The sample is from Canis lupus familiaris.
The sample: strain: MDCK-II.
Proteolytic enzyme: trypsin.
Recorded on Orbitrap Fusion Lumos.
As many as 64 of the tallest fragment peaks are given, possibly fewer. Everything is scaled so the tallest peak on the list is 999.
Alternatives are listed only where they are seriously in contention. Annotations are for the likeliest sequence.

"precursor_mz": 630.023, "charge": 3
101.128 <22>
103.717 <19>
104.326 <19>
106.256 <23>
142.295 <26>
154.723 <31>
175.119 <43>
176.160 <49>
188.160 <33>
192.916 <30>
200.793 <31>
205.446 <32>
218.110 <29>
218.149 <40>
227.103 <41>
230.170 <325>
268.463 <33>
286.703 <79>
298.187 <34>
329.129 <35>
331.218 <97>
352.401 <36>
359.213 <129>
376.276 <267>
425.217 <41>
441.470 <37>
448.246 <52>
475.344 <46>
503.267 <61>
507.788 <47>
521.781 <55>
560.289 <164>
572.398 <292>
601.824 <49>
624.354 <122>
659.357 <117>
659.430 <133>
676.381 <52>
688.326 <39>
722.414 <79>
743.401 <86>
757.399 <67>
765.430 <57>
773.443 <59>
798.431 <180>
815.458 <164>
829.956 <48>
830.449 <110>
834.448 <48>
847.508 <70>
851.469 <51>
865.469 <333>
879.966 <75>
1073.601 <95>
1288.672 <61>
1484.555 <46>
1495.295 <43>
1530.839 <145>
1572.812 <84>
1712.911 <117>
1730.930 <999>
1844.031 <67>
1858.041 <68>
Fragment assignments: {"y1": 376.276, "y2": 475.344, "y3": 572.398, "y3^2": 286.703, "y4": 659.430, "y6": 847.508, "y8": 1073.601, "y13^2": 765.430, "b1": 359.213, "b3": 503.267, "b4": 560.289, "b5": 659.357, "b6": 815.458, "b6-NH3": 798.431, "b7-NH3^2": 448.246, "a1": 331.218, "precursor-NH3^3": 624.354, "tag ion": 230.170}
Proposed sequence: (+229.16)-ESGGVRPESTSPVK(+229.16) (confidence 0.99)
Chemical formula: C75[13C]8H140N20[15N]2O27 | Explained intensity: 41% | Cleavages seen: 10 of 13 | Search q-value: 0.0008 | From protein: Membrane-associated guanylate kinase, WW and PDZ domain-containing protein 3 (MAGI3, A0A8C0P4L5) | Species: Canis lupus | Neutral mass: 1887.047 Da